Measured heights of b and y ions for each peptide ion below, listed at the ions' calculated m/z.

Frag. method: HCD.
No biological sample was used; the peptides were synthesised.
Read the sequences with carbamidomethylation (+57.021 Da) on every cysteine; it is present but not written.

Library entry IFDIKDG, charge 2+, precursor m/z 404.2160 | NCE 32
191.066   2 [y2]
261.160   5 [b2]
319.161   100 [y3]
376.187   11 [b3]
432.245   36 [y4]
547.272   29 [y5]
694.341   25 [y6]

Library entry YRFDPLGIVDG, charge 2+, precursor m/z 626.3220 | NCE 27
191.066   21 [y2]
290.135   22 [y3]
396.706   2 [b6(2+)]
425.216   16 [b7(2+)]
460.240   1 [y5]
481.758   37 [b8(2+)]
531.293   5 [b9(2+)]
582.267   15 [b4]
588.806   1 [b10(2+)]
670.377   2 [y7]
679.320   2 [b5]
792.404   19 [b6]
849.425   74 [b7]
962.509   100 [b8]
1061.578   21 [b9]

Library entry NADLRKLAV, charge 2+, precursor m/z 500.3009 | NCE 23
118.086   9 [y1]
186.087   58 [b2]
189.123   29 [y2]
301.114   22 [b3]
302.207   5 [y3]
349.701   2 [b6(2+)]
350.247   31 [y6(2+)]
406.243   76 [b7(2+)]
407.761   36 [y7(2+)]
414.198   4 [b4]
430.302   5 [y4]
441.761   100 [b8(2+)]
443.279   47 [y8(2+)]
570.299   7 [b5]
586.404   11 [y5]
698.394   24 [b6]
699.488   32 [y6]
811.478   25 [b7]
814.515   60 [y7]
882.516   3 [b8]
885.552   5 [y8]